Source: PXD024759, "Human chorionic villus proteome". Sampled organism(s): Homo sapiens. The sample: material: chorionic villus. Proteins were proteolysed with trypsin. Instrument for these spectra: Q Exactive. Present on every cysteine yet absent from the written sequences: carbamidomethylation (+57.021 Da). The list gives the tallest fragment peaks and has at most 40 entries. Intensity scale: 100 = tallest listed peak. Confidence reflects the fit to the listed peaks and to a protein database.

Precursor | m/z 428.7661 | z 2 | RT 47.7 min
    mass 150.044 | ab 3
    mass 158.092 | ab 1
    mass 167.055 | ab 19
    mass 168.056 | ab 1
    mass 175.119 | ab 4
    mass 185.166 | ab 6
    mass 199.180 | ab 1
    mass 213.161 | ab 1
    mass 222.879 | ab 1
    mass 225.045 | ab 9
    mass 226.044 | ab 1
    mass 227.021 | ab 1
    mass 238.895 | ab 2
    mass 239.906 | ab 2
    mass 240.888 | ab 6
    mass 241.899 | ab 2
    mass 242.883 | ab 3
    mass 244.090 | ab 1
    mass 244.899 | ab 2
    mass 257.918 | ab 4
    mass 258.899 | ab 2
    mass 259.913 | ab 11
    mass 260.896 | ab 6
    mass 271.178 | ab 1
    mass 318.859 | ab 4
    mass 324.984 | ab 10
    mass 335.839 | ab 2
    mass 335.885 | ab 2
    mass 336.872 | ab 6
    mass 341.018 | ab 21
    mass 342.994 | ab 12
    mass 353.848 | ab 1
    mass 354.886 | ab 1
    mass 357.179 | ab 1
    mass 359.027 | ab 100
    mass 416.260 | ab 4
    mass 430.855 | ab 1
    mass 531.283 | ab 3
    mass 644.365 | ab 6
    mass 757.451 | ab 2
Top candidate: VLLDQLR, probability 85%; alternatively LVLDQLR, probability 5%
PTMs: none
Elemental formula: C38H69N11O11
Protein: Adipocyte plasma membrane-associated protein (APMAP, Q9HDC9)
Residues: 251-257
Protein's organism: Homo sapiens
Precursor neutral mass: 855.518 Da
Matched peaks (best match):
- 158.092: y1-NH3
- 175.119: y1
- 185.166: a2
- 213.161: b2
- 271.178: y2-NH3
- 416.260: y3
- 531.283: y4
- 644.365: y5
- 757.451: y6